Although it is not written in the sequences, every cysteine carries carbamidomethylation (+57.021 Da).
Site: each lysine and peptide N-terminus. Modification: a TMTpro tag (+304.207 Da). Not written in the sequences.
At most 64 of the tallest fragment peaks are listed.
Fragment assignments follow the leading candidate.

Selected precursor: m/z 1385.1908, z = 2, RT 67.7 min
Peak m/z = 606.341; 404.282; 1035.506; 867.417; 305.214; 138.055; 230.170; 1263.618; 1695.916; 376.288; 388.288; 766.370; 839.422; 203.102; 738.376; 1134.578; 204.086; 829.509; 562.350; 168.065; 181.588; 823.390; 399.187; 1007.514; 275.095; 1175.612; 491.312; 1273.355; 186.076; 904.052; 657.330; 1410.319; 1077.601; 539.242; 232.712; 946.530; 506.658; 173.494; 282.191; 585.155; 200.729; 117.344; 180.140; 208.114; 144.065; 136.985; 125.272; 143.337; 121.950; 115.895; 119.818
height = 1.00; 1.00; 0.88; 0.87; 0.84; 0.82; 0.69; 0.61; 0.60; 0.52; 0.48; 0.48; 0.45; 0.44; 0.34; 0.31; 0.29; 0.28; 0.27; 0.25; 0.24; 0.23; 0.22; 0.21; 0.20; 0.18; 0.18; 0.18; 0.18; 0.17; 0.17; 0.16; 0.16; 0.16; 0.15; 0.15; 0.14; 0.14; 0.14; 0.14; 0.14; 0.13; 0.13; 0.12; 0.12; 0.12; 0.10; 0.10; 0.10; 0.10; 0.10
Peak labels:
y2	203.102
tag ion	305.214
a1	376.288
PVSD internal	399.187
b1	404.282
b2	491.312
EK internal	562.350
b3	606.341
a4	738.376
b4	766.370
PAVEK internal	829.509
a5	839.422
b5	867.417
b12++	946.530
a7	1007.514
b7	1035.506
b8	1134.578
b9	1263.618
b10	1695.916
Possible sequences: {"VSDCTPAVEKPVSDADASEPS": "99%"}
Modified residues: only the fixed ones
Intensity explained: 60%
Bonds covered: 11 of 20
From protein: Golgi reassembly-stacking protein 2 (Gorasp2, Q99JX3)
Residues: 431-451
Protein's organism: Mus musculus
Stretches of unproven order: P6-A7, P11-V12, S13-E19, P20-S21

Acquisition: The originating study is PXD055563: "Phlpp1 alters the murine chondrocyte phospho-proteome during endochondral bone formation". Material from Mus musculus was analysed. Recorded for this sample: material: chondrocytes; extract: total protein (unenriched); fraction: 04. The proteins underwent trypsin digestion. Run on Orbitrap Fusion Lumos.